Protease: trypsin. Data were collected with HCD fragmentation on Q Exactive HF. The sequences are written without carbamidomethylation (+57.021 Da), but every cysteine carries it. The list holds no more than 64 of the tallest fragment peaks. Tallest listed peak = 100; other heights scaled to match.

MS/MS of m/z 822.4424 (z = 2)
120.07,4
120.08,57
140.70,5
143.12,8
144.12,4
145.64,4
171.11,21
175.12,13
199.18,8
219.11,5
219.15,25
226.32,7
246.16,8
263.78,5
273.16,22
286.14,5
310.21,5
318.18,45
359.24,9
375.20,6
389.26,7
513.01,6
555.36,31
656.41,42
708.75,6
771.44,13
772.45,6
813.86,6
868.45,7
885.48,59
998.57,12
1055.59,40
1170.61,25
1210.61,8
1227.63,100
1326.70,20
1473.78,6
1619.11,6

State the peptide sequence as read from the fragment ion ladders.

The neutral mass is 1642.870 Da for the 2+ precursor at m/z 822.4424.

y ladder (C-terminus first), start = water + proton (19.018):
y1 175.12: +156.10 = R
y2 246.16: +71.04 = A
y3 359.24: +113.08 = L/I
y5 555.36: +196.12 = a gap that could be P + V
y6 656.41: +101.05 = T
y7 771.44: +115.03 = D
y8 885.48: +114.04 = N
y9 998.57: +113.09 = L/I
y10 1055.59: +57.02 = G
y11 1170.61: +115.02 = D
y12 1227.63: +57.02 = G
y13 1326.70: +99.07 = V
y14 1473.78: +147.08 = F
From the last y ion to the whole peptide (MH+): 170.10 = a gap that could be A + V, or G + L/I

For the b series, read from the N-terminus and start from a proton (1.007):
b2 171.11: +170.10 = a gap that could be A + V, or G + L/I
b3 318.18: +147.07 = F

These steps get as far as {170.10}FVGDGLNDT{196.12}LAR, leaving the gaps open. I and L are not distinguished.

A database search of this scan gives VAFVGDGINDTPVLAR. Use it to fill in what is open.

Gap 170.10 -> VA (170.106)
Gap 196.12 -> PV (196.121)
The peptide's calculated mass is 1642.868 Da.

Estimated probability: 99%
Fragment matches:
- immonium F, 120.08
- a2, 143.12
- b2, 171.11
- y1, 175.12
- int AF, 219.11
- y2, 246.16
- int DGI, 286.14
- int PVL, 310.21
- b3, 318.18
- y3, 359.24
- int AFVG, 375.20
- y5, 555.36
- y6, 656.41
- y7, 771.44
- y8-NH3, 868.45
- y8, 885.48
- y9, 998.57
- y10, 1055.59
- y11, 1170.61
- y12-NH3, 1210.61
- y12, 1227.63
- y13, 1326.70
- y14, 1473.78